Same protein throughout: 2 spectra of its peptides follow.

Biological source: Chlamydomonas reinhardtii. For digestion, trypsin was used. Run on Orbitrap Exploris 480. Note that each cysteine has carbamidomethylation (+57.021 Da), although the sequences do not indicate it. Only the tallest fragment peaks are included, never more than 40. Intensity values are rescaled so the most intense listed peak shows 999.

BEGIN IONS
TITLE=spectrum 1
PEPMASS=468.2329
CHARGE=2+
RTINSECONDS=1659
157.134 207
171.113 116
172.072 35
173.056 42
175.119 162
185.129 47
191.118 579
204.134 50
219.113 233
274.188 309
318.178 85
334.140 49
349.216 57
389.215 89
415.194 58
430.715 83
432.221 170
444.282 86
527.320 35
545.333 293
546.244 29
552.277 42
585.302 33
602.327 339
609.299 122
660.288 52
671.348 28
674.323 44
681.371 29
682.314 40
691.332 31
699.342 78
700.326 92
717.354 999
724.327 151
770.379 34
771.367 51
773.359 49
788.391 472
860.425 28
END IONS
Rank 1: FADGLNNGK
Conf.: 99%
Assignments:
GL internal 171.113
NG internal 172.072
DG internal 173.056
a(2) 191.118
y(2) 204.134
b(2) 219.113
y(3) 318.178
b(3) 334.140
y(4)-NH3 415.194
y(4) 432.221
y(6)-NH3 585.302
y(6) 602.327
y(7)-H2O 699.342
y(7)-NH3 700.326
y(7) 717.354
y(8)-H2O 770.379
y(8)-NH3 771.367
y(8) 788.391

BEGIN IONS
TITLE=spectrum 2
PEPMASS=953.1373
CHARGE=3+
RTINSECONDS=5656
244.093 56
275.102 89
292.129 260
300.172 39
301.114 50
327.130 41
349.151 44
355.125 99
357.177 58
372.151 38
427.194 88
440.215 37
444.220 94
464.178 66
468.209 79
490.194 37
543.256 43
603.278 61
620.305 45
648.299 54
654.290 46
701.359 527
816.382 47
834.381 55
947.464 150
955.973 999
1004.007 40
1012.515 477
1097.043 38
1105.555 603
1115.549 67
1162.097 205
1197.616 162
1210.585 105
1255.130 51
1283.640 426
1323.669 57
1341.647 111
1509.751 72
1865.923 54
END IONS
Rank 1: YQGDALWLPNTTRPEWLDGSLPGDR
Conf.: 99%
Assignments:
GDA internal 244.093
b(2)-NH3 275.102
b(2) 292.129
LW internal 300.172
QGD internal 301.114
b(3) 349.151
GDAL internal 357.177
QGDA internal 372.151
y(4)-NH3 427.194
y(4) 444.220
b(4) 464.178
a(6) 620.305
b(6) 648.299
y(7) 701.359
y(8) 816.382
b(7) 834.381
b(8) 947.464
y(17)++ 955.973
y(18)-NH3++ 1004.007
y(18)++ 1012.515
y(19)-NH3++ 1097.043
y(19)++ 1105.555
y(10) 1115.549
y(20)++ 1162.097
y(21)++ 1197.616
y(22)++ 1255.130
y(23)++ 1283.640
y(12) 1341.647

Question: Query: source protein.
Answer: Chlorophyll a-b binding protein CP29 (Lhcb4, Q93WD2).

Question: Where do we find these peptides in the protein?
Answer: YQGDALWLPNTTRPEWLDGSLPGDR (47-71), FADGLNNGK (270-278).

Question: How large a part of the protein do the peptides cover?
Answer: 34 of its 280 residues (12%).